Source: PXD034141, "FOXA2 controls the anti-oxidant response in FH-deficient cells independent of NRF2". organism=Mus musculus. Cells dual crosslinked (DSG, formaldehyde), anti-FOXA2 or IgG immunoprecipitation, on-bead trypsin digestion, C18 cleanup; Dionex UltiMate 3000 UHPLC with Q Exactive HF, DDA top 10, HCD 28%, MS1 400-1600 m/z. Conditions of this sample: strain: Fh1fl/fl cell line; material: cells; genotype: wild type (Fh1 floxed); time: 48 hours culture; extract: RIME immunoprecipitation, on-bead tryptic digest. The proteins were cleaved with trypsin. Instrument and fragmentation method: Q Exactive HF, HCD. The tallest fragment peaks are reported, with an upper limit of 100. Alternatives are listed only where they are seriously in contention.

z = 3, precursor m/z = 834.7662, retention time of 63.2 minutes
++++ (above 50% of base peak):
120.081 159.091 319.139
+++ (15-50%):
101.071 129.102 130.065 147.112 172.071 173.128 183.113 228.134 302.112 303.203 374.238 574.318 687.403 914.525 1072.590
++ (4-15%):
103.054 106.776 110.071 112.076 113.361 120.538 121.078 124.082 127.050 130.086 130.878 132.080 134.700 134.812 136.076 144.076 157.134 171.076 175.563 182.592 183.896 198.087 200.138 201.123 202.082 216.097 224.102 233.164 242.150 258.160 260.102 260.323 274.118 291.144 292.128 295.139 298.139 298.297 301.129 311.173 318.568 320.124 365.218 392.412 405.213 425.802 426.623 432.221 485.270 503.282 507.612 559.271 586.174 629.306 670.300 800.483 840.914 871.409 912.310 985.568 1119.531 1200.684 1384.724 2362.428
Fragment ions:
mz,ion
147.112,y1
303.203,y2
374.238,y3
503.282,y4
574.318,y5
687.403,y6
800.483,y7
914.525,y8
985.568,y9
1072.590,y10
1384.724,y13
172.071,b2
319.139,b3
432.221,b4
129.102,y1-H2O
130.086,y1-NH3
485.270,y4-H2O
301.129,b3-H2O
302.112,b3-NH3
629.306,b6-H2O
144.076,a2
291.144,a3
173.128,internal-SL-CO
183.113,internal-SL-H2O
198.087,internal-QS-H2O
200.138,internal-NL-CO
201.123,internal-SL
216.097,internal-QS
228.134,internal-NL
242.150,internal-IQ
101.071,imm Q
120.081,imm F
Best match: NGFIQSLKDDPSQSANLLAEAK[Formyl]K
Estimated probability: 0.90
Other possibilities: none found
Mods: formylation on K22
Monoisotopic mass: 2501.2762 Da
Share of listed intensity explained: 60%
Cleavages seen: 14 of 22
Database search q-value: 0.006
From protein: Immunoglobulin G-binding protein A (spa, P38507)
Taxon: Staphylococcus aureus
Measured neutral mass: 2501.277 Da
Stretches of unproven order: N1-G2, Q5-D10, P11-Q13